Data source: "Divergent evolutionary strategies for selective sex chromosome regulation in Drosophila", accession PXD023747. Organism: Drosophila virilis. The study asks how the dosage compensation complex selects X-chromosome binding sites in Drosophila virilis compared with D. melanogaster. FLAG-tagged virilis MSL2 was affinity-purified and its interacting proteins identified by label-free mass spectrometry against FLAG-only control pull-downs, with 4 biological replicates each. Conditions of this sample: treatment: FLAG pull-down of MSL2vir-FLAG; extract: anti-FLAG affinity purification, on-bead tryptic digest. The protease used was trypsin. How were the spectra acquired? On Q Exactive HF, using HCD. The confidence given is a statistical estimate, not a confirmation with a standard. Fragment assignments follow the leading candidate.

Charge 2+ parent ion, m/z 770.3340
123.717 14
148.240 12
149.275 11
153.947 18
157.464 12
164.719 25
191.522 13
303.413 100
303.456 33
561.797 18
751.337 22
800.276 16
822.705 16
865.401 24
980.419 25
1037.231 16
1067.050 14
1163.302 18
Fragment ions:
| m/z | ion |
|---|---|
| 751.337 | y6 |
| 865.401 | y7 |
| 980.419 | y8 |
Interpretation: SMNNIDNGYNNQR (confidence 0.90)
Molecular formula: C60H94N22O24S
Precursor mass error: +0.2 ppm
Bond coverage: 3 of 12
Protein: Uncharacterized protein (Dvir\GJ16145, A0A0Q9WLR2)
Position in protein: 64-76
Protein's organism: Drosophila virilis
Neutral mass: 1538.653 Da
Order not fixed by the main ion series: S1-I5, G8-R13